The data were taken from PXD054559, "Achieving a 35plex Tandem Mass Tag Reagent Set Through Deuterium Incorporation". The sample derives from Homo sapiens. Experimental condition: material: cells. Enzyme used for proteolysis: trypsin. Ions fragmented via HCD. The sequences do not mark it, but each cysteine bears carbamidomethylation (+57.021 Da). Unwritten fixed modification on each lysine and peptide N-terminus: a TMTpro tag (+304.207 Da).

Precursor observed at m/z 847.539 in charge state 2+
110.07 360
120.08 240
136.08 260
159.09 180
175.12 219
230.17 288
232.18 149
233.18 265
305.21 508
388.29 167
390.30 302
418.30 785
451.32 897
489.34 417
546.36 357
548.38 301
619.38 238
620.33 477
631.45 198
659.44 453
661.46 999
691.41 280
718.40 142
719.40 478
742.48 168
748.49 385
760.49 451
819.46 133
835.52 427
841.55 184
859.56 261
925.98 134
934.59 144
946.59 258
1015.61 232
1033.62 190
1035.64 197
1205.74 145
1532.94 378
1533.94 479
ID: LAGLTVSSPLK (99%)
PTMs: only the fixed ones; Chemical formula: C65[13C]14H138N14[15N]4O21; Share of listed intensity explained: 61%; Bonds covered: 9 of 10; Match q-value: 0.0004; From protein: Protein phosphatase Slingshot homolog 1 (SSH1, Q8WYL5); Taxon: Homo sapiens; Measured neutral mass: 1693.063 Da; Order not fixed by the main ion series: P9-L10
Fragment annotation: 305.21 cleaved tag, 390.30 a1+, 418.30 b1+, 451.32 y1+, 489.34 b2+, 546.36 b3+, 631.45 a4+, 659.44 b4+, 661.46 y3+, 742.48 b5-H2O+, 748.49 y4+, 760.49 b5+, 835.52 y5+, 841.55 b6-H2O+, 859.56 b6+, 934.59 y6+, 946.59 b7+, 1015.61 b8-H2O+, 1033.62 b8+, 1035.64 y7+, 1205.74 y9+